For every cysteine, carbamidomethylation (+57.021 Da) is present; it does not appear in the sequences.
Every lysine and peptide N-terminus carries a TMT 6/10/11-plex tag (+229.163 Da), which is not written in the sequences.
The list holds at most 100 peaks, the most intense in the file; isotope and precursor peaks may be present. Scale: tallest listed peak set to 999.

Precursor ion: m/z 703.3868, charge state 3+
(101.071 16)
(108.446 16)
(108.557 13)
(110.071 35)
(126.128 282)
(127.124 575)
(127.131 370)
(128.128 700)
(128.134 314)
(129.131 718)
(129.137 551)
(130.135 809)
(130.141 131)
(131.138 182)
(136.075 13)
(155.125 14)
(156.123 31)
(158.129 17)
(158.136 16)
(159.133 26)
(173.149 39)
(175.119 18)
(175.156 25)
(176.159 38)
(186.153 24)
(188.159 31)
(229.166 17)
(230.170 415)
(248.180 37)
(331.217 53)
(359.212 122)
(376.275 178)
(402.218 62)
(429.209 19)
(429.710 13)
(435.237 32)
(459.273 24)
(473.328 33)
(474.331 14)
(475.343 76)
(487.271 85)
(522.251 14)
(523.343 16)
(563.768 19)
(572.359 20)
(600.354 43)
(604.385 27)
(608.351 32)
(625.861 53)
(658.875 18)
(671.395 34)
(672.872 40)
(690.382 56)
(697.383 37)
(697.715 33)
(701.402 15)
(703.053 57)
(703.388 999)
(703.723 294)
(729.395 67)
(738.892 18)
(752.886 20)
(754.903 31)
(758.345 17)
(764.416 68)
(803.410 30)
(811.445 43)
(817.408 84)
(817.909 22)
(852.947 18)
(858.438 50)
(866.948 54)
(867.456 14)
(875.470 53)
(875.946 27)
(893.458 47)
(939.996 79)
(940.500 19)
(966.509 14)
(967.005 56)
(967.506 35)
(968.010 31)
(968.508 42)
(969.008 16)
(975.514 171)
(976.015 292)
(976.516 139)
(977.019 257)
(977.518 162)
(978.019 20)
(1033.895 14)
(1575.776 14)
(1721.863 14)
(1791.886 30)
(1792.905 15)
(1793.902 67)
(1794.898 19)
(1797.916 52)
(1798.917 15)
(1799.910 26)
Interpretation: EQLEEKECEVK
Estimated probability: 99%
Molecular formula: C82[13C]12H157N18[15N]3O30S | Bond coverage: 10 of 10 | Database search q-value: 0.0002 | Protein's organism: Mus musculus
Peak identities: 703.388 (precursor³⁺), 130.135 (tag reporter), 129.131 (tag reporter), 128.128 (tag reporter), 127.124 (tag reporter), 129.137 (tag reporter), 230.170 (intact tag), 127.131 (tag reporter), 128.134 (tag reporter), 703.723 (precursor³⁺+i), 126.128 (tag reporter), 131.138 (tag reporter), 376.275 (y1), 130.141 (tag reporter), 359.212 (b1), 487.271 (b2), 817.408 (b9²⁺), 475.343 (y2), 764.416 (y4), 729.395 (b4), 690.382 (y7²⁺), 866.948 (b10²⁺), 625.861 (y6²⁺), 331.217 (a1), 875.470 (y10²⁺), 858.438 (b5), 893.458 (y5), 600.354 (b3), 811.445 (y9²⁺), 672.872 (b7²⁺), 697.383 (precursor-H2O³⁺), 697.715 (precursor-H2O³⁺+i), 608.351 (b6²⁺), 754.903 (y8²⁺), 604.385 (y3), 459.273 (a2), 817.909 (b9²⁺+i), 572.359 (a3), 752.886 (b8²⁺), 101.071 (imm. Q), 701.402 (a4), 867.456 (b10²⁺+i)

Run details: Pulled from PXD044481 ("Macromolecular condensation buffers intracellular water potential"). Sample organism: Mus musculus. Sample conditions: material: primary lung fibroblasts; tmt channels: control, hypoosmotic, hyperosmotic, low temperature, high temperature (duplicates) mixed in one run. Proteolysis was carried out with trypsin. Fragment spectra were generated by HCD and measured on Q Exactive.